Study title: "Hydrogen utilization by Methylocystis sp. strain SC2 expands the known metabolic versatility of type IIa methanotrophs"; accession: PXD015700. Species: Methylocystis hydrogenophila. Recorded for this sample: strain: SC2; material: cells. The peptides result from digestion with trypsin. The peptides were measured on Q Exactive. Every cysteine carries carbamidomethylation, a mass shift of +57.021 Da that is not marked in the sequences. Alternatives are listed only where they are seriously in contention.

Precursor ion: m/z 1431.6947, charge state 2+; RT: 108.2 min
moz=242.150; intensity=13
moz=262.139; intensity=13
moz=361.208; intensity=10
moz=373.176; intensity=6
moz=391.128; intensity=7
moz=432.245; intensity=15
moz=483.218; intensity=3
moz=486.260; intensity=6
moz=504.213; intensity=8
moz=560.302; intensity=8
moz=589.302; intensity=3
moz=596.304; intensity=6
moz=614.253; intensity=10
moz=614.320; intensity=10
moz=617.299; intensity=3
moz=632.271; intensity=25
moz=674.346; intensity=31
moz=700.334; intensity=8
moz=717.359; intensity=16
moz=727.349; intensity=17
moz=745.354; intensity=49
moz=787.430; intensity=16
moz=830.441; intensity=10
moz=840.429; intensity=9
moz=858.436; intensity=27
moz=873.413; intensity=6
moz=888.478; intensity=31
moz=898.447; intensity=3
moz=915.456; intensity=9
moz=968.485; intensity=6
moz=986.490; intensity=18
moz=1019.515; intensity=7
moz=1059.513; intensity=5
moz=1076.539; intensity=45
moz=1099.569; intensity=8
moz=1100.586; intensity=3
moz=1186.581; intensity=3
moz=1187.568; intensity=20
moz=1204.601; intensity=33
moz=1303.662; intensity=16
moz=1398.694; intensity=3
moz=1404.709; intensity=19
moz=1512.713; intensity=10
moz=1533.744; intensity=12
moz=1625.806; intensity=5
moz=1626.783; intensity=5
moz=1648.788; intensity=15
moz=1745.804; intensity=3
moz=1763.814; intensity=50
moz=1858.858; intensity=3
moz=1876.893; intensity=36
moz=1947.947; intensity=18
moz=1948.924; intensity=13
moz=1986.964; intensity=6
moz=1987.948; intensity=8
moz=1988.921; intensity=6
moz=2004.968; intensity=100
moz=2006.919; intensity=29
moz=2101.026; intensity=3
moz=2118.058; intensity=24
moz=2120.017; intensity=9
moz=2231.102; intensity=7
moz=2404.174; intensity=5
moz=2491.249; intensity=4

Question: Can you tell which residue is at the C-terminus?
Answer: Lysine (K).

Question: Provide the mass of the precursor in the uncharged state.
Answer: 2861.375 Da, where the mass equals 2 times (m/z − 1.00728).

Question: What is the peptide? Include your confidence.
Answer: {"AGIMSGDLIGAIDDETVQGMTLNQAVDK": "high, 99%"}

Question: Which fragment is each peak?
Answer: 242.150: b3, 262.139: y2, 361.208: y3, 391.128: int. MSGD, 432.245: y4, 560.302: y5, 614.253: b7-H2O, 632.271: b7, 674.346: y6, 717.359: a8, 727.349: b8-H2O, 745.354: b8, 787.430: y7, 830.441: a9, 840.429: b9-H2O, 858.436: b9, 873.413: y16-H2O++, 888.478: y8, 915.456: b10, 968.485: b11-H2O, 986.490: b11, 1019.515: y9, 1059.513: y20++, 1076.539: y10, 1099.569: b12, 1186.581: y11-H2O, 1187.568: y11-NH3, 1204.601: y11, 1303.662: y12, 1404.709: y13, 1533.744: y14, 1648.788: y15, 1745.804: y16-H2O, 1763.814: y16, 1858.858: y17-H2O, 1876.893: y17, 1947.947: y18, 1986.964: y19-H2O, 1987.948: y19-NH3, 2004.968: y19, 2101.026: y20-NH3, 2118.058: y20, 2231.102: y21

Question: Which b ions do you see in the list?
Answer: b3, b7, b8, b9, b10, b11 and b12.

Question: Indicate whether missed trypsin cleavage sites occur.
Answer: None present.

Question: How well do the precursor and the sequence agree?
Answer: Calculation gives m/z 1431.6966, hence an error of -1.3 ppm.